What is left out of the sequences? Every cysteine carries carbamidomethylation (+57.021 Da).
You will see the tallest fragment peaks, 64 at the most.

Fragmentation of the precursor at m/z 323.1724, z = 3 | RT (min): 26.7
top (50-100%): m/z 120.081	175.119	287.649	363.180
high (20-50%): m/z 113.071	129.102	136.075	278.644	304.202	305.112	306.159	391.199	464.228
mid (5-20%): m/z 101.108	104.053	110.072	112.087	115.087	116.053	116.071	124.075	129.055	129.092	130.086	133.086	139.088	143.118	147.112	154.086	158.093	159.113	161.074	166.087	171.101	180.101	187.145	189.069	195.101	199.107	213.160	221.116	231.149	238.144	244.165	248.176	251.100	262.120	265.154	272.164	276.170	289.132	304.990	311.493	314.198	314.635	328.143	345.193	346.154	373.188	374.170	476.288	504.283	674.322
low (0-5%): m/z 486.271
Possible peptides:
#1 KFDLTGMR	99%
Formula: C42H70N12O12S | Calculated monoisotopic mass: 966.4957 Da | Mass error: -0.3 ppm | Bond coverage: 6 of 7 | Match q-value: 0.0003 | Observed mass: 966.495 Da | Order not fixed by the main ion series: K1-F2
Fragment assignments: 101.108 [a1], 104.053 [M immonium], 112.087 [R-NH3 immonium], 120.081 [F immonium], 158.093 [y1-NH3], 161.074 [int. GM-CO], 175.119 [y1], 189.069 [int. GM], 248.176 [a2], 276.170 [b2], 289.132 [y2-NH3], 306.159 [y2], 346.154 [y3-NH3], 363.180 [y3], 373.188 [b3-H2O], 374.170 [b3-NH3], 391.199 [b3], 464.228 [y4], 476.288 [a4], 486.271 [b4-H2O], 504.283 [b4], 674.322 [y6-H2O]

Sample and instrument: Protease used: trypsin. Instrument used: Q Exactive HF. Fragmentation used: HCD.